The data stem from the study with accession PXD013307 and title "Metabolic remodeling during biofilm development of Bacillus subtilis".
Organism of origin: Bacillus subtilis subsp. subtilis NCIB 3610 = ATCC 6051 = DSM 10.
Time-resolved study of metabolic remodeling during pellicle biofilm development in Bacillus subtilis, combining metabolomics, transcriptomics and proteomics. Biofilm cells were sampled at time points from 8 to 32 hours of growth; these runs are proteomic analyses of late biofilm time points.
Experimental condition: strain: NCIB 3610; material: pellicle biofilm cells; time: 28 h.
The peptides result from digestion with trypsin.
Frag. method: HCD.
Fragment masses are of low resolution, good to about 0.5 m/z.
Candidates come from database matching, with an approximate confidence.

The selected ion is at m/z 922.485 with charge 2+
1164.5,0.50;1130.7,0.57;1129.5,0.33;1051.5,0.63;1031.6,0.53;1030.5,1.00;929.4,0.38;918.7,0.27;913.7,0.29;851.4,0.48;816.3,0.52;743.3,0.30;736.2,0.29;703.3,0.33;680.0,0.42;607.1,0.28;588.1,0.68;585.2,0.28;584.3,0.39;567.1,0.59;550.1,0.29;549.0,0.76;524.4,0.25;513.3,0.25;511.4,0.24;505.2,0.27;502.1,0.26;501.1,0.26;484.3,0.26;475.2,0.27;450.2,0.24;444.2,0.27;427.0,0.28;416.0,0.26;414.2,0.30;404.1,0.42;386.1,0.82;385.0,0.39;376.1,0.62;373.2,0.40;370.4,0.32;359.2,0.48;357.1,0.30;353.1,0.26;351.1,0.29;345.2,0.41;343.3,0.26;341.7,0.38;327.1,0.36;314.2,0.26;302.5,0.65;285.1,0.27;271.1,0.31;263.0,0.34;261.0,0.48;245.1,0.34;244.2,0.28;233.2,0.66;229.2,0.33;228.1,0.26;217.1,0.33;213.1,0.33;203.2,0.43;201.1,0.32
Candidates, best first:
#1 MAVGLGADVTIIDLNADR (99%)
Mods: none
Elemental formula: C78H134N22O27S
Cleavages seen: 9 of 17
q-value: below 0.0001
Protein: Alanine dehydrogenase (ald, Q08352)
Location: 184-201
Species: Bacillus subtilis
Order not fixed by the main ion series: M1-A2, V3-G4, L5-D8, N15-R18
Annotation: 203.2: b2; 359.2: b4; 444.2: a5; 475.2: y4; 501.1: a6; 511.4: b6-H2O; 588.1: y5; 703.3: y6; 743.3: y14^2; 816.3: y7; 913.7: precursor-H2O^2; 929.4: y8; 1030.5: y9; 1031.6: y9+i; 1129.5: y10